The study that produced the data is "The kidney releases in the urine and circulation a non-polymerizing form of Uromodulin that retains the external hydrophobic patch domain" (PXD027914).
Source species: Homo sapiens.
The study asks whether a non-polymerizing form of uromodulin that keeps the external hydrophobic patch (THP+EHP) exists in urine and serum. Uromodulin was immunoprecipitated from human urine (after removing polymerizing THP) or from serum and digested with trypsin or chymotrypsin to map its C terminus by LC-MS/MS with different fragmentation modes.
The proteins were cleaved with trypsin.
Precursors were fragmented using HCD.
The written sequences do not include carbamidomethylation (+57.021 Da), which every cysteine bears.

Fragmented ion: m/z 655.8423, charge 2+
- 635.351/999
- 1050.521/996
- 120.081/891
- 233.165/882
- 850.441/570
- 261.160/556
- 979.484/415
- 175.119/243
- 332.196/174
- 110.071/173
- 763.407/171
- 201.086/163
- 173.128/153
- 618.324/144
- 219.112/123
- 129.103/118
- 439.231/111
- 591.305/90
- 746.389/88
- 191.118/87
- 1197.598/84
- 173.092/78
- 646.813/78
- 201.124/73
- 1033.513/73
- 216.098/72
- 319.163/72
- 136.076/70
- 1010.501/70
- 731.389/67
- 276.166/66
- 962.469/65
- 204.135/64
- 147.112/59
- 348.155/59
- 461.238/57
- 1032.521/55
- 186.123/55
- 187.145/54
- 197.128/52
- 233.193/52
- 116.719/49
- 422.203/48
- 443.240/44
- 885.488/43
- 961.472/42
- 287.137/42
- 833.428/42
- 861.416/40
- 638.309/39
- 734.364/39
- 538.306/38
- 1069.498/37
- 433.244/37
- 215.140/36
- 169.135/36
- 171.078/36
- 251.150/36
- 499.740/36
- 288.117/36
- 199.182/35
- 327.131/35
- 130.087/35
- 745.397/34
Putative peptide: LFAESQPVYTR
Chance of being right: 0.99
PTMs: none; Molecular formula: C60H91N15O18; Calculated monoisotopic mass: 1309.6667 Da; Error: +2.6 ppm; Share of listed intensity explained: 78%; Bonds covered: 9 of 10; Observed mass: 1309.670 Da
Assigned peaks:
- 635.351/999 <y5>
- 1050.521/996 <y9>
- 120.081/891 <immonium F>
- 233.165/882 <a2>
- 850.441/570 <y7>
- 261.160/556 <b2>
- 979.484/415 <y8>
- 175.119/243 <y1>
- 332.196/174 <b3>
- 110.071/173 <?>
- 763.407/171 <y6>
- 201.086/163 <internal AE>
- 173.128/153 <?>
- 618.324/144 <y5-NH3>
- 219.112/123 <internal FA>
- 129.103/118 <?>
- 439.231/111 <y3>
- 591.305/90 <?>
- 746.389/88 <y6-NH3>
- 191.118/87 <internal FA-CO>
- 1197.598/84 <y10>
- 173.092/78 <internal AE-CO>
- 646.813/78 <?>
- 201.124/73 <?>
- 1033.513/73 <?>
- 216.098/72 <internal SQ>
- 319.163/72 <?>
- 136.076/70 <immonium Y>
- 1010.501/70 <?>
- 731.389/67 <?>
- 276.166/66 <y2>
- 962.469/65 <?>
- 204.135/64 <?>
- 147.112/59 <?>
- 348.155/59 <internal FAE>
- 461.238/57 <b4>
- 1032.521/55 <?>
- 186.123/55 <?>
- 187.145/54 <?>
- 197.128/52 <internal PV>
- 233.193/52 <?>
- 116.719/49 <?>
- 422.203/48 <y3-NH3>
- 443.240/44 <?>
- 885.488/43 <?>
- 961.472/42 <y8-H2O>
- 287.137/42 <?>
- 833.428/42 <?>
- 861.416/40 <?>
- 638.309/39 <?>
- 734.364/39 <?>
- 538.306/38 <?>
- 1069.498/37 <?>
- 433.244/37 <a4>
- 215.140/36 <?>
- 169.135/36 <internal PV-CO>
- 171.078/36 <?>
- 251.150/36 <?>
- 499.740/36 <?>
- 288.117/36 <internal AES>
- 199.182/35 <?>
- 327.131/35 <?>
- 130.087/35 <?>
- 745.397/34 <y6-H2O>